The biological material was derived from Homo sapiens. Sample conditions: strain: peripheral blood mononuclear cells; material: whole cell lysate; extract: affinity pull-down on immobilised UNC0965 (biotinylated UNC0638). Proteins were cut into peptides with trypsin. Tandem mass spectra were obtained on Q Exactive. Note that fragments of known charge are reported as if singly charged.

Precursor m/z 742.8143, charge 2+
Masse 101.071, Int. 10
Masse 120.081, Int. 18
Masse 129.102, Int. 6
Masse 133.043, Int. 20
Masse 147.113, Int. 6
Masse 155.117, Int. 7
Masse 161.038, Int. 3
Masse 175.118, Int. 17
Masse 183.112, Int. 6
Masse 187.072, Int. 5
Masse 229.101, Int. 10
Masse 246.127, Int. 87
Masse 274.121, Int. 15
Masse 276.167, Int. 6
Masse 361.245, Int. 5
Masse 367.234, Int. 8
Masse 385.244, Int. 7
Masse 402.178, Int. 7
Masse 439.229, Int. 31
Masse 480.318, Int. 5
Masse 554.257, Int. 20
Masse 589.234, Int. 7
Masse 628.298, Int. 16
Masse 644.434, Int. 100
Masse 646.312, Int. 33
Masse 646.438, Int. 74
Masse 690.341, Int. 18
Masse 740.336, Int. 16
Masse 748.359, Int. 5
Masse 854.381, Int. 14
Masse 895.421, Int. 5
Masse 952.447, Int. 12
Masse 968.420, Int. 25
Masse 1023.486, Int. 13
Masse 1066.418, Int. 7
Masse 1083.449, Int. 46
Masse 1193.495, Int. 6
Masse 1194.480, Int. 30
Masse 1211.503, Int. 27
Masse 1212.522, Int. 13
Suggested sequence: C[Carbamidomethyl]LQDNNWDYTR, 0.99
Formula: C62H89N19O22S
Calculated monoisotopic mass: 1483.6150 Da
Precursor error: -0.7 ppm
Backbone bonds with an ion: 9 of 10
Source protein: Nuclear RNA export factor 1 (NXF1, Q9UBU9)
Neutral mass: 1483.614 Da
Identified fragments:
175.118	y1
276.167	y2
439.229	y3
554.257	y4
740.336	y5
854.381	y6
968.420	y7
1083.449	y8
1211.503	y9
274.121	b2
402.178	b3
1066.418	y8-NH3
1193.495	y9-H2O
1194.480	y9-NH3
133.043	a1
246.127	a2
101.071	immonium Q